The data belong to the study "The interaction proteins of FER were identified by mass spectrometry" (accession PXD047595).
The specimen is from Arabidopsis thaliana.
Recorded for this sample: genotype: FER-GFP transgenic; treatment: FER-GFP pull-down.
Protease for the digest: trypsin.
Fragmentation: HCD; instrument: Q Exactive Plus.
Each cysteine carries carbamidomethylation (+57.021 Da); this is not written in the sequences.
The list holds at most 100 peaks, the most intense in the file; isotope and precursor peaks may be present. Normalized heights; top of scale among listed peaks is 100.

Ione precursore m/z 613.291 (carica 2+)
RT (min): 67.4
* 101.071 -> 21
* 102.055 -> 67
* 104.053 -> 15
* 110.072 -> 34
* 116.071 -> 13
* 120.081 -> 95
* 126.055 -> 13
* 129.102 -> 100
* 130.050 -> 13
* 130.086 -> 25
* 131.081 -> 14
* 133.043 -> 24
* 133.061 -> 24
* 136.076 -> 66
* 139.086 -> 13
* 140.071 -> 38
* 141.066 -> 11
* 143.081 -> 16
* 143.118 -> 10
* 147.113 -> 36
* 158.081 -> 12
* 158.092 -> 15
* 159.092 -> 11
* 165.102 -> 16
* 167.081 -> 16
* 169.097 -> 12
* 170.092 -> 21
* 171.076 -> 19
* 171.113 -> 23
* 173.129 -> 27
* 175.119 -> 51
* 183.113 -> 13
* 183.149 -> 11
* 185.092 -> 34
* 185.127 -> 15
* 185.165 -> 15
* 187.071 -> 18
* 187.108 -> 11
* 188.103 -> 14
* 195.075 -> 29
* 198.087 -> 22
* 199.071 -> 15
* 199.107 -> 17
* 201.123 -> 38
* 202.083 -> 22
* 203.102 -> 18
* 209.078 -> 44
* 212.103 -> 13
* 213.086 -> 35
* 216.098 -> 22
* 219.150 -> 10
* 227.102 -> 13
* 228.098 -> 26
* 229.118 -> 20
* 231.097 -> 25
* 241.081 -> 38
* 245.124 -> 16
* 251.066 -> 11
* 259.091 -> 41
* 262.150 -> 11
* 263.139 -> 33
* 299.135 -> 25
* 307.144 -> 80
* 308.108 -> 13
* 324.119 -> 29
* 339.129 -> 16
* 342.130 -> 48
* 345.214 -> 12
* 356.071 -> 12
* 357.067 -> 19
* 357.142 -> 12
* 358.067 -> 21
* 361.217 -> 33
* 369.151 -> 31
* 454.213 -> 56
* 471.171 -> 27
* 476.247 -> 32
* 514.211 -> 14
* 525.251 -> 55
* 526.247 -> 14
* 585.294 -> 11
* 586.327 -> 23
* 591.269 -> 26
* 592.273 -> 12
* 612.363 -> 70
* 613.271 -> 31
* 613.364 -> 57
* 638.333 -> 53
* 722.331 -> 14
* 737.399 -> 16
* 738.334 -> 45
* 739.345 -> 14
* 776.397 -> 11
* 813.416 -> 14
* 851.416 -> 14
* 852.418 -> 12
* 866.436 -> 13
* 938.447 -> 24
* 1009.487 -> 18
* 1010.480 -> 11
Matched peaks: 147.113 y(1); 307.144 y(2); 454.213 y(3); 525.251 y(4); 638.333 y(5); 737.399 y(6); 866.436 y(7); 231.097 b(2); 129.102 y(1)-H2O; 130.086 y(1)-NH3; 213.086 b(2)-H2O; 342.130 b(3)-H2O; 471.171 b(4)-H2O; 102.055 a(1); 203.102 a(2); 120.081 imm. F; 133.043 imm. C(cam)
Candidate: ETEEVLAFCK
Certainty: 99%
Lower-ranked matches: nothing close
Mods: only the fixed ones
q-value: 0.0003
Measured neutral mass: 1224.567 Da
Residues the ladder does not order: E1-T2